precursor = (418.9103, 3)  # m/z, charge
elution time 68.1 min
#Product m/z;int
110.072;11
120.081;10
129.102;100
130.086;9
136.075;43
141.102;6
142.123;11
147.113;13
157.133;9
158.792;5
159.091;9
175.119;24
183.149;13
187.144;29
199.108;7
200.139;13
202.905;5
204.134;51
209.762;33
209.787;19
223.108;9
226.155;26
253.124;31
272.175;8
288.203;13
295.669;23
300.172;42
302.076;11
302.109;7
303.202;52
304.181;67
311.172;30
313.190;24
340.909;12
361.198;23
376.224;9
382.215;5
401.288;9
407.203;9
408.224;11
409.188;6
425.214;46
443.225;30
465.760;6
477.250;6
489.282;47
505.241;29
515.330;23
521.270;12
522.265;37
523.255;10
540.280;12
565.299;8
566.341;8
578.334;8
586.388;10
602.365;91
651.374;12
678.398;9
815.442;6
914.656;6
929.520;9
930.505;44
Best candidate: EAKNPILWVGK
Confidence in the match: 0.99
Other candidates: -
Monoisotopic mass: 1253.7132 Da
Precursor mass error: -3.3 ppm
Share of listed intensity explained: 41%
Source protein: Pyruvate oxidase (BSQ49_08970, A0A3S6QQI6)
Species: Liquorilactobacillus hordei
Identified fragments:
- 147.113: y1
- 204.134: y2
- 303.202: y3
- 489.282: y4
- 602.365: y5
- 443.225: b4
- 540.280: b5
- 129.102: y1-H2O
- 130.086: y1-NH3
- 311.172: b3-H2O
- 425.214: b4-H2O
- 522.265: b5-H2O
- 523.255: b5-NH3
- 159.091: immonium W

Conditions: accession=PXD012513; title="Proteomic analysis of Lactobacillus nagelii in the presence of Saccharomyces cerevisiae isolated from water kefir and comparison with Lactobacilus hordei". Experimental condition: organism: Liquorilactobacillus hordei; strain: TMW 1.1822; material: whole culture cells; treatment: none (single culture); time: 10 hour; medium: water kefir medium. Protein cleavage by trypsin. The spectra come from Q Exactive HF, and fragmentation was by HCD.